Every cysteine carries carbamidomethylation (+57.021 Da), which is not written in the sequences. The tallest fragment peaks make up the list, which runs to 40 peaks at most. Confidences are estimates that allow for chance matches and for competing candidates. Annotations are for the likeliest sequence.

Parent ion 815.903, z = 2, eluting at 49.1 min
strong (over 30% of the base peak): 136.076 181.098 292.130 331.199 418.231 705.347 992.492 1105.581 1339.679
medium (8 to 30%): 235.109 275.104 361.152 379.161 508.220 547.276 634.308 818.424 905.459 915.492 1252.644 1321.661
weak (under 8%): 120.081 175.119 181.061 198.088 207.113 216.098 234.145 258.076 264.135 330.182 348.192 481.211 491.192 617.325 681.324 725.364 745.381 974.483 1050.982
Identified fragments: {"234.145": "y2 +SK", "331.199": "y3 +P", "418.231": "y4 +S", "547.276": "y5 +E", "634.308": "y6 +S", "705.347": "y7 +A", "818.424": "y8 +L", "905.459": "y9 +S", "992.492": "y10 +S", "1105.581": "y11 +L", "1252.644": "y12 +F", "1339.679": "y13 +S", "292.130": "b2 +YQ", "379.161": "b3 +S", "974.483": "y10-H2O", "1321.661": "y13-H2O", "725.364": "y14-H2O++", "275.104": "b2-NH3", "361.152": "b3-H2O", "508.220": "b4-H2O", "264.135": "a2", "198.088": "internal QS-H2O", "207.113": "internal SF-CO", "216.098": "internal QS", "235.109": "internal SF", "330.182": "internal SFL-H2O", "348.192": "internal SFL", "120.081": "imm. F", "136.076": "imm. Y"}
Putative peptide: YQSFLSSLASESPSK, almost certain, 99%
Modifications: none; Chemical formula: C72H111N17O26; Explained intensity: 86%; Bonds covered: 12 of 14; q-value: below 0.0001; Protein: Luciferase domain-containing protein (FUG_LOCUS421397, A0A4U9F4N8); Species: Gibberella zeae
Probable second peptide in the scan: EDHTVVMSCEDDLGIQDVIDR (3+), giving y1 175.119, y5 617.325, b6 681.324, y6 745.381, y8 915.492

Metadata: Sample organism: Fusarium graminearum. The sample: extract: stress granule-enriched fraction. Digested with trypsin. MS instrument: Q Exactive.